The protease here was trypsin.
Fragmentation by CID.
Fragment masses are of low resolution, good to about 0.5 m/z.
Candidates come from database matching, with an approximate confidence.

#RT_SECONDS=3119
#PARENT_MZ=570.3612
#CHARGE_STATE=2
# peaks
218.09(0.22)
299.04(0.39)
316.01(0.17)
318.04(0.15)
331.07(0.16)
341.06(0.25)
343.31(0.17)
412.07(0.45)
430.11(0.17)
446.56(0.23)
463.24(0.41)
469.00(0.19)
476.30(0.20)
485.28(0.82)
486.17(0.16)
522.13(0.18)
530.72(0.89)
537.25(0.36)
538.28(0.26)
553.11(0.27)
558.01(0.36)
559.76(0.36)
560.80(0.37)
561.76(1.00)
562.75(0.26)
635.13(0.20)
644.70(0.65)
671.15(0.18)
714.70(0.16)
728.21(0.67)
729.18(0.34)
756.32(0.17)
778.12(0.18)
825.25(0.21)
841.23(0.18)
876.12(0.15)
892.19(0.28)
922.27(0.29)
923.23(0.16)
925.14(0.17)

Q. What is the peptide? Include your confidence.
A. AVQLGLQVIAK
Estimated probability: 0.99
Other contenders: n/a

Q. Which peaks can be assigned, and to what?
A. 485.28 -> y9²⁺, 728.21 -> y7, 412.07 -> b4, 299.04 -> b3, 558.01 -> y5, 729.18 -> y7 13C, 922.27 -> b9, 218.09 -> y2, 469.00 -> b5, 841.23 -> y8, 671.15 -> y6, 430.11 -> y4, 331.07 -> y3, 923.23 -> b9 13C

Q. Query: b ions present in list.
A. b3, b4, b5 and b9.

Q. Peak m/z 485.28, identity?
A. Ion: y9²⁺. m/z: 485.28. Corresponds to the last 9 residues (QLGLQVIAK), charge 2+.

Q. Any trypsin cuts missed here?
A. Zero missed sites.

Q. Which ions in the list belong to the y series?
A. y2, y3, y4, y5, y6, y7, y8 and y9.